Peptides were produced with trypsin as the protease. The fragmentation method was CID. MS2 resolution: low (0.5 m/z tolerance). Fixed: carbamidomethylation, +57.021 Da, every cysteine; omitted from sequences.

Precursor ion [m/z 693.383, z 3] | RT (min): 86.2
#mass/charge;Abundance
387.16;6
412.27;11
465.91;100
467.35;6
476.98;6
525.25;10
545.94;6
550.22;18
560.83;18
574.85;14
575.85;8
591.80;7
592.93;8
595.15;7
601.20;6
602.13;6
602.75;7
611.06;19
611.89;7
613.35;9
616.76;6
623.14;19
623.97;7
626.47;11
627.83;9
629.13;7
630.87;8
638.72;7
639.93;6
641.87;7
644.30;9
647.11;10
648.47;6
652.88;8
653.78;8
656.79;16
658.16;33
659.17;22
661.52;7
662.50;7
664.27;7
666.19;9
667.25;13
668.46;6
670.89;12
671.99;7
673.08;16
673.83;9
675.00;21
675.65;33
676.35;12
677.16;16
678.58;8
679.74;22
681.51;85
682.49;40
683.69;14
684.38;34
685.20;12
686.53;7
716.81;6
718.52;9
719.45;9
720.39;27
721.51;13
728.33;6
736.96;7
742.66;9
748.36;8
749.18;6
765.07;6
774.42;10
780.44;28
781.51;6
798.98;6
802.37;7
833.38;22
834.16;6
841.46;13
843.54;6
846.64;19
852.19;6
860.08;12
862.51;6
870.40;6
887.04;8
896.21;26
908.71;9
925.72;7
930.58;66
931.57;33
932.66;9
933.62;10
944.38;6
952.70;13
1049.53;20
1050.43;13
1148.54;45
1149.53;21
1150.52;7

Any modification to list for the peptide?
None to report.

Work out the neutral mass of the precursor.
The value is 2077.127 Da, the product of (m/z − 1.00728) and 3.

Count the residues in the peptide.
18 residues long.

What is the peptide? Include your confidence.
1. VIVGELYCDVPLGLYVIR (99%)

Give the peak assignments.
y3 387.16, y8 2+ 465.91, b9 2+ 525.25, y4 550.22, b10 2+ 574.85, y11 2+ 652.88, b12 2+ 679.74, y6 720.39, y6 iso1 721.51, b7 774.42, y7 833.38, b15 2+ or y14-H2O 2+ 846.64, b16 2+ 896.21, y8 930.58, y8 iso1 931.57, y16 2+ 933.62, b17 2+ 952.70, b9 1049.53, b9 iso1 1050.43, b10 1148.54, b10 iso1 1149.53

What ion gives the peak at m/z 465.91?
The annotation at m/z 465.91 is y8 2+, which stands for the last 8 residues (PLGLYVIR), charge 2+.

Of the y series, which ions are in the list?
y3, y4, y6, y7, y8, y11 and y16.

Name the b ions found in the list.
b7, b9, b10, b12, b16 and b17.

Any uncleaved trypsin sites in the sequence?
Zero missed sites.